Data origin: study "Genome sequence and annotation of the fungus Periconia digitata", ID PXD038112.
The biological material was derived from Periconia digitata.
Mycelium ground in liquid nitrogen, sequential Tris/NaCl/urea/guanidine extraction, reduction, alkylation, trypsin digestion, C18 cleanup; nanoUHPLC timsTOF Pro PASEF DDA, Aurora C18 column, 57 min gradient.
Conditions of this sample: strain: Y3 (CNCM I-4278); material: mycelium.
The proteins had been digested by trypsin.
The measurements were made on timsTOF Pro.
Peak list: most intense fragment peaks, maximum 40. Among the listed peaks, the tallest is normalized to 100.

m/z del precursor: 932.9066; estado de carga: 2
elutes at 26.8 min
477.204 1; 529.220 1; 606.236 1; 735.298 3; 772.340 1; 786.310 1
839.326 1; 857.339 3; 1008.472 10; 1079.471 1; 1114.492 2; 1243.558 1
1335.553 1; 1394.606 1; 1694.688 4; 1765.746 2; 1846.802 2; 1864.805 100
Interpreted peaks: 1008.472: y8 | 1694.688: y15 | 1765.746: y16 +A | 529.220: b6 | 786.310: b8 +PC[+57.0215] | 857.339: b9 +A | 839.326: b9-H2O | 1864.805: prec
Proposed peptide: VAN[+0.9840]GEGPC[+57.0215]APPEYAEFR (0.75)
Precursor neutral mass: 1863.799 Da